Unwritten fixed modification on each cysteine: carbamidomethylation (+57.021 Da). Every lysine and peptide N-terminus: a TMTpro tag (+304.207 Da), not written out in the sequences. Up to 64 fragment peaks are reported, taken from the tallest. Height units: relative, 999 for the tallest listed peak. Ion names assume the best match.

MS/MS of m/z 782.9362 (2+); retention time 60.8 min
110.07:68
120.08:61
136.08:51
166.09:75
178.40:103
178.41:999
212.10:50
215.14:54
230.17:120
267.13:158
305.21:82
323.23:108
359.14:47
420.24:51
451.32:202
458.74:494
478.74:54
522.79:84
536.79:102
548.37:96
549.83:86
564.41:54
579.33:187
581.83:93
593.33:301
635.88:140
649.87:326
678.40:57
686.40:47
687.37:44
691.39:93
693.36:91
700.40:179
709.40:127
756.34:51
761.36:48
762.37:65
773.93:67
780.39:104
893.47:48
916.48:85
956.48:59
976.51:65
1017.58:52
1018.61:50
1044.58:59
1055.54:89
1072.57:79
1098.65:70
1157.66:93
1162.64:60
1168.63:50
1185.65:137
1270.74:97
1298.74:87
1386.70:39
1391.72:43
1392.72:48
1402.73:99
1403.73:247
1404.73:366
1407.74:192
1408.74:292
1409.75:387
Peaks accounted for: b5^2 458.74 | b9^2 649.87 | b8^2 593.33 | b10^2 700.40 | y2 267.13 | b8 1185.65 | b7^2 536.79 | a9 1270.74 | b10-H2O^2 691.39 | a8 1157.66 | b7-NH3 1055.54 | b9 1298.74 | b5 916.48 | whole tag 305.21 | b7 1072.57 | y1 166.09 | parent-H2O^2 773.93 | immonium F 120.08 | a7 1044.58 | b6-NH3 956.48 | b6-NH3^2 478.74 | y9 1017.58 | b8-NH3 1168.63 | b3-NH3 687.37
Interpretation: NERPDGVLLTF
Certainty: 99%
Modifications: only the fixed ones | Matched intensity: 36% | Cleavages seen: 6 of 10 | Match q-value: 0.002 | Observed mass: 1563.858 Da | Termini: one end was not made by the enzyme | Order not fixed by the main ion series: N1-E2, R3-D5, G6-V7

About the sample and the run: Source organism: Homo sapiens. Experimental condition: strain: HCT116; material: cell lysate; extract: soluble fraction after 48-58 °C heat gradient; multiplexed treatments: water control, O-acetyl-ADP-ribose, ADP-ribose, nicotinamide, NAD, AMP (1 mM each). enzyme=trypsin. Fragmentation by HCD; spectra measured on Orbitrap Fusion Lumos.